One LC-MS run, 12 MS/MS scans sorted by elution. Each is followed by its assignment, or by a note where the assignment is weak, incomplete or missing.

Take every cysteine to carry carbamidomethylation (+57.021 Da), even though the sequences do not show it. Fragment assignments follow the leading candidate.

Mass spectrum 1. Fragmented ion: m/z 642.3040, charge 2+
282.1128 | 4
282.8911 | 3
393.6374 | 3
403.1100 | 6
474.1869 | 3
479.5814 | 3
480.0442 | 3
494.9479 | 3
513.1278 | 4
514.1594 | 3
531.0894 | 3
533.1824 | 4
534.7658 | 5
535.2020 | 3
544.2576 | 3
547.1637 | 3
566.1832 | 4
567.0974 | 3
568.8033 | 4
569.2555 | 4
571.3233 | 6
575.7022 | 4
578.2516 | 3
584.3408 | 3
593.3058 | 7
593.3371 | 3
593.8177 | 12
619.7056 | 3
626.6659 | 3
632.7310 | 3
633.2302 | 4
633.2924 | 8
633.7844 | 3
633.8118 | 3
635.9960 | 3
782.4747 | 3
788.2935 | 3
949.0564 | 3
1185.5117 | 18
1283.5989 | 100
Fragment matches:
b10^2: 569.2555
b5-H2O: 474.1869
p-H3PO4^2: 593.3058
p-H2O^2: 633.2924
p-NH3^2: 633.7844
p: 1283.5989
Best match: ESTSSKS[Phospho]PPRK
ID confidence: unlikely, 15%
Could also be: ESTSS[Phospho]KSPPRK (unlikely, 15%); ES[Phospho]TSSKSPPRK (unlikely, 15%); ESTS[Phospho]SKSPPRK (unlikely, 10%); other (possible, 45%)

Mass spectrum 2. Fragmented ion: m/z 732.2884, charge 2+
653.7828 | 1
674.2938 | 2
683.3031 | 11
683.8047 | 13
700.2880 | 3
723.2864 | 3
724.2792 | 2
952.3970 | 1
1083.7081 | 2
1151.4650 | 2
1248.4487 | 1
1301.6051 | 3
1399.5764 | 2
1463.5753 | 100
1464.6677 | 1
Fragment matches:
y8: 952.3970
y10: 1248.4487
p-H3PO4^2: 683.3031
p-CH4SO^2: 700.2880
p-H2O^2: 723.2864
p: 1463.5753
p-H3PO4^2 isotope: 683.8047
Best match: SKS[Phospho]EDM[Oxidation]DNVQSK
ID confidence: possible, 45%
Could also be: SKSEDM[Oxidation]DNVQS[Phospho]K (unlikely, 10%); other (possible, 45%)

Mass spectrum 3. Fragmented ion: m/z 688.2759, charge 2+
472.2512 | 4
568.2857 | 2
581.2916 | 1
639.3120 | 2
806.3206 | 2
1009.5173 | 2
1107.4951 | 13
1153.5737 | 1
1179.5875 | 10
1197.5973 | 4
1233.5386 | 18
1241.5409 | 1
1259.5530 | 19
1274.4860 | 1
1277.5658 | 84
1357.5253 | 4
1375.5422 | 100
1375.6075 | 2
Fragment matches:
y4: 472.2512
y10: 1107.4951
y11: 1274.4860
y10-H3PO4: 1009.5173
b7-H3PO4: 639.3120
b8-H3PO4: 806.3206
p: 1375.5422
Best match: TS[Phospho]PGGRTS[Phospho]PEAR
ID confidence: likely, 80%
Could also be: other (unlikely, 20%)

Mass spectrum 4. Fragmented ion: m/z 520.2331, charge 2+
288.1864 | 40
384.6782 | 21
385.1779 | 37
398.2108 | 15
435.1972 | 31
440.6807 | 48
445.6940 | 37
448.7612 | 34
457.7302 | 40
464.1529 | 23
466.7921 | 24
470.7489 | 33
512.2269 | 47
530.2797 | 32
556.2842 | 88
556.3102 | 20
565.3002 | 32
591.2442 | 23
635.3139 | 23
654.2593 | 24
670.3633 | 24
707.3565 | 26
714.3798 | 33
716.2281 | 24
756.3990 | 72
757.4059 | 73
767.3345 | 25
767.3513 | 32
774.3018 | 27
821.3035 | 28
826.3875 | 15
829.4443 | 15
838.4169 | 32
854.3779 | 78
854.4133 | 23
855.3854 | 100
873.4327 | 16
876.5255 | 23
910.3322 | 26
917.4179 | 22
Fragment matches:
y5: 654.2593
y6: 767.3513
y7: 854.3779
y5-H3PO4: 556.2842
y7-H3PO4: 756.3990
Best match: NASLSQS[Phospho]PR
ID confidence: possible, 60%
Could also be: NASLS[Phospho]QSPR (unlikely, 30%)
Protein: WD repeat-containing protein 91 (WDR91, A4D1P6) | Position in protein: 250-258 | Protein's organism: Homo sapiens

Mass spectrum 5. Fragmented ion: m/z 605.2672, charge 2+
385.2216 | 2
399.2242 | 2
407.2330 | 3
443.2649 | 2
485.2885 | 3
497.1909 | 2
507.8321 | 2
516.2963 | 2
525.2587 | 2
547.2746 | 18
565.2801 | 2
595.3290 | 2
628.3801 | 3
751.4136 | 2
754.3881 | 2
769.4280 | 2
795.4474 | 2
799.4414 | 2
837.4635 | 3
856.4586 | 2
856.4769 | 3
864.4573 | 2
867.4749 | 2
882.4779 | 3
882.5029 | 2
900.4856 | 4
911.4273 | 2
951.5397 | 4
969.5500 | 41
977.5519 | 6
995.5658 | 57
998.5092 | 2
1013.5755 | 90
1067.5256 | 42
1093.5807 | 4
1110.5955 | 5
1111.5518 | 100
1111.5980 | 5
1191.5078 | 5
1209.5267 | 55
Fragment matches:
b6: 628.3801
y8-H3PO4: 911.4273
p: 1209.5267
Best match: LSSLRAS[Phospho]TS[Phospho]K
ID confidence: unlikely, 15%
Could also be: LS[Phospho]SLRASTS[Phospho]K (unlikely, 15%); LS[Phospho]SLRAS[Phospho]TSK (unlikely, 5%); LSSLRAS[Phospho]T[Phospho]SK (unlikely, 5%); other (possible, 60%)

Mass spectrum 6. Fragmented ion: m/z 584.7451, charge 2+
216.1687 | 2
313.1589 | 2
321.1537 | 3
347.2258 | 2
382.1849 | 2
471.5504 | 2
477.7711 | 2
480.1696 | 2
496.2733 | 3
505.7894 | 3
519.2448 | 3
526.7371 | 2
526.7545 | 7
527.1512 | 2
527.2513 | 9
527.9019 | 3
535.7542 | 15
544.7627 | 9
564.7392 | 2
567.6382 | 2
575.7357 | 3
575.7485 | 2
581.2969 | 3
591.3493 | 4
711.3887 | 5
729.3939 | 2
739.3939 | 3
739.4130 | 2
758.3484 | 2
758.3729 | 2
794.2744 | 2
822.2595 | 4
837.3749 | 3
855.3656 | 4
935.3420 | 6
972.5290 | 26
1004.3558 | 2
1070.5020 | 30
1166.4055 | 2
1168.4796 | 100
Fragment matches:
y3: 347.2258
y5: 591.3493
y6: 758.3484
b6: 822.2595
b7: 935.3420
b3-H3PO4: 313.1589
b8-H2O: 1004.3558
p-H3PO4^2: 535.7542
p-H2O^2: 575.7357
p: 1168.4796
Best match: RSS[Phospho]S[Phospho]PFLSK
ID confidence: possible, 55%
Could also be: RS[Phospho]SS[Phospho]PFLSK (possible, 40%)
Protein: Cyclin-dependent kinase 12 (CDK12, Q9NYV4) | Position in protein: 331-339 | Protein's organism: Homo sapiens

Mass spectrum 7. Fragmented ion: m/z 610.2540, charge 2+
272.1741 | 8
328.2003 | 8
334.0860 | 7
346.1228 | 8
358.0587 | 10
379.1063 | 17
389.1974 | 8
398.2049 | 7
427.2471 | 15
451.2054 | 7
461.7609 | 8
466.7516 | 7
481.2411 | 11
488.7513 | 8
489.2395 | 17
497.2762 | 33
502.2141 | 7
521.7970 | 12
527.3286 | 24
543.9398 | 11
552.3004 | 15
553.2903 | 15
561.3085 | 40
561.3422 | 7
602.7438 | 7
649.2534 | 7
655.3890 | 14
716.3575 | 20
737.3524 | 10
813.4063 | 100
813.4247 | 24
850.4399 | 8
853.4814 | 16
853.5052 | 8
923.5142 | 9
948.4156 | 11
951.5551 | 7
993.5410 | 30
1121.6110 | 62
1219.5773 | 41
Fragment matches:
y2: 272.1741
y6: 716.3575
y7: 813.4063
y7-H2O^2: 398.2049
a2: 379.1063
internal TED: 346.1228
Best match: YY[Phospho]PTEDVPR
ID confidence: likely, 70%
Could also be: Y[Phospho]YPTEDVPR (unlikely, 20%)
Protein: Large ribosomal subunit protein eL6 (RPL6, Q02878) | Position in protein: 115-123 | Protein's organism: Homo sapiens

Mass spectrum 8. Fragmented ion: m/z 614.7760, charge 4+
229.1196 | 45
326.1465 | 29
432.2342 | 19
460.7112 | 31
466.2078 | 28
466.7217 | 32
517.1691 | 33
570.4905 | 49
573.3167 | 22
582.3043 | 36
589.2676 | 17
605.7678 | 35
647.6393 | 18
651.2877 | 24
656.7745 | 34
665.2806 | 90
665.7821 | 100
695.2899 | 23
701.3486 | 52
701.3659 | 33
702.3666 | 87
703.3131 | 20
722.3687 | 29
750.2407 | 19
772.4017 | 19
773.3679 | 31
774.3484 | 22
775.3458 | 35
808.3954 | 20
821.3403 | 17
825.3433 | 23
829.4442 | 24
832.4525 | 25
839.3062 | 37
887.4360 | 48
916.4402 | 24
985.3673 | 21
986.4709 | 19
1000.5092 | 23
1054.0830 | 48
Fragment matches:
y8: 701.3659
y9: 772.4017
y11: 916.4402
b3: 326.1465
b7: 750.2407
b12^2: 665.2806
b12^2 isotope: 665.7821
Best match: SHTS[Phospho]EGAHLDITPNSGAAGNSAGPK
ID confidence: possible, 40%
Could also be: SHTSEGAHLDIT[Phospho]PNSGAAGNSAGPK (unlikely, 25%); S[Phospho]HTSEGAHLDITPNSGAAGNSAGPK (unlikely, 20%); other (unlikely, 15%)
Protein: Protein NDRG1 (NDRG1, Q92597) | Position in protein: 364-388 | Protein's organism: Homo sapiens

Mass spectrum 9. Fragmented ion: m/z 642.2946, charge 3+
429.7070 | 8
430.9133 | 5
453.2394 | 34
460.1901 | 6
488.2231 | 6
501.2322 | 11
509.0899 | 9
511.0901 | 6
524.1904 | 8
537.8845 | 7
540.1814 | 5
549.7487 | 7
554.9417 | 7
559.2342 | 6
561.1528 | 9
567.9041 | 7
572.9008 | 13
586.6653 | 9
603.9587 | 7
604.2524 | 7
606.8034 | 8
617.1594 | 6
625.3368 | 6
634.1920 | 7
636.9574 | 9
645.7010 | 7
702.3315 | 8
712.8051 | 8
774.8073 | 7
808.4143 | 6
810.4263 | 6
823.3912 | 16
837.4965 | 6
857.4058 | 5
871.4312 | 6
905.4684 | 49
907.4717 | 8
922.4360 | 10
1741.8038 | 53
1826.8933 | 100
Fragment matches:
y8: 808.4143
y9: 905.4684
y9^2: 453.2394
b8^2: 460.1901
b10^2: 559.2342
y12-H3PO4^2: 606.8034
y17-H3PO4^2: 857.4058
b9-H3PO4: 922.4360
Best match: LSLEGDHS[Phospho]TPPSAYGSVK
ID confidence: possible, 45%
Could also be: LSLEGDHST[Phospho]PPSAYGSVK (possible, 40%); LS[Phospho]LEGDHSTPPSAYGSVK (unlikely, 5%)

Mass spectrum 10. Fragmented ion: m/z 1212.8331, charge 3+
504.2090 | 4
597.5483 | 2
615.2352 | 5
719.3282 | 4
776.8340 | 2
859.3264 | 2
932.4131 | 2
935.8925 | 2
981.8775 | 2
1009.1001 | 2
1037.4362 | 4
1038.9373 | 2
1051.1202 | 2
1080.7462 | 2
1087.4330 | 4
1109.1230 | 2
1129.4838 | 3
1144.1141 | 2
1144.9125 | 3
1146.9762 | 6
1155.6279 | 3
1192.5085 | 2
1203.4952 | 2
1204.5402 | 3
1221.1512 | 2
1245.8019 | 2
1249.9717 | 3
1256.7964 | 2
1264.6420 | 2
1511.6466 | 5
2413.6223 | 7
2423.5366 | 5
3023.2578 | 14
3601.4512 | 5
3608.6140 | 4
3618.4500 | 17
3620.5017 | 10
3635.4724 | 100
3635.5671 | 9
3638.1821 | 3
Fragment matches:
y8: 932.4131
y13^2: 719.3282
y14^2: 776.8340
y22^2: 1146.9762
y28^2: 1511.6466
b7: 615.2352
b9: 859.3264
b11: 1087.4330
Best match: [Gln->pyro-Glu]-QGSGSSQPM[Oxidation]EVQEGYGFGSGDDPYSSAEPHVS[Phospho]GVK
ID confidence: unlikely, 35%
Could also be: [Gln->pyro-Glu]-QGSGSSQPM[Oxidation]EVQEGYGFGSGDDPY[Phospho]SSAEPHVSGVK (unlikely, 15%); other (possible, 50%)

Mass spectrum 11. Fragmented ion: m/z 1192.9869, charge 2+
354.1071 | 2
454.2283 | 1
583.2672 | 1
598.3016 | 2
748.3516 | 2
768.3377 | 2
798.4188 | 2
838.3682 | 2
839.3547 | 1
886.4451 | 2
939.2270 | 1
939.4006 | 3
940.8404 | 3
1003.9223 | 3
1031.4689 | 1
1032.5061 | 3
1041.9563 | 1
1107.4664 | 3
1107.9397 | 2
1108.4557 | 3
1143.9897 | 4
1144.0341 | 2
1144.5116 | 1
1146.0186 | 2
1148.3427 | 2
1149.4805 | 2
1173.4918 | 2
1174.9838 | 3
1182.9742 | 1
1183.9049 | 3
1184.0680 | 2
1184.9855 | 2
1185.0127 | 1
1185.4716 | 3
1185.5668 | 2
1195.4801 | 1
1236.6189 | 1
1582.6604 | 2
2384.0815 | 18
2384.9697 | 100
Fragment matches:
y8: 838.3682
y9: 939.4006
y11: 1173.4918
y21^2: 1149.4805
b5-H2O: 454.2283
b6-H2O: 583.2672
p-H3PO4^2: 1143.9897
p: 2384.9697
Best match: SALEAESES[Phospho]LDSFTADSDSTSR
ID confidence: unlikely, 25%
Could also be: S[Phospho]ALEAESESLDSFTADSDSTSR (unlikely, 15%); SALEAES[Phospho]ESLDSFTADSDSTSR (unlikely, 15%); other (possible, 45%)

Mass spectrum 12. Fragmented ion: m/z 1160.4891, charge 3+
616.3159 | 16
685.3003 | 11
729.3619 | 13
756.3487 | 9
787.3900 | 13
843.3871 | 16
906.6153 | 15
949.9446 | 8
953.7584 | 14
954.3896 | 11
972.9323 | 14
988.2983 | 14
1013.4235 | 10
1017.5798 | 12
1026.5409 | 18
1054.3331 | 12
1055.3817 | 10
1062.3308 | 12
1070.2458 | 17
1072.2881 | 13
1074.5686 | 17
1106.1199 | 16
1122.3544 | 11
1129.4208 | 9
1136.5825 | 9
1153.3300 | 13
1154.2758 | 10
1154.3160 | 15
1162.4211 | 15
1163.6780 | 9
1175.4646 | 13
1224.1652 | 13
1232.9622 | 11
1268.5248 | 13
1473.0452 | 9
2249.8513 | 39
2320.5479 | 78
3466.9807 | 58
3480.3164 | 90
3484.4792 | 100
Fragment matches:
y23^2: 1268.5248
b6: 685.3003
b10-H2O: 1013.4235
Best match: DHGFEVASTSPEDESPGSNPEPDAT[Phospho]PFQEGLR
ID confidence: unlikely, 25%
Could also be: DHGFEVASTS[Phospho]PEDESPGSNPEPDATPFQEGLR (unlikely, 15%); DHGFEVAS[Phospho]TSPEDESPGSNPEPDATPFQEGLR (unlikely, 10%); other (possible, 50%)

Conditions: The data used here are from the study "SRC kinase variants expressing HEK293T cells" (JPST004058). The sample was obtained from Homo sapiens. HEK293T cells expressing GFP-fused SRC kinase domain variants were compared with GFP-only control cells. Phosphopeptides were enriched and analysed by phosphoproteomics to study the effects of the variants. Sample details: strain: HEK293T; material: cell lysate; extract: TiO2 phosphopeptide enrichment. Proteins were digested with trypsin.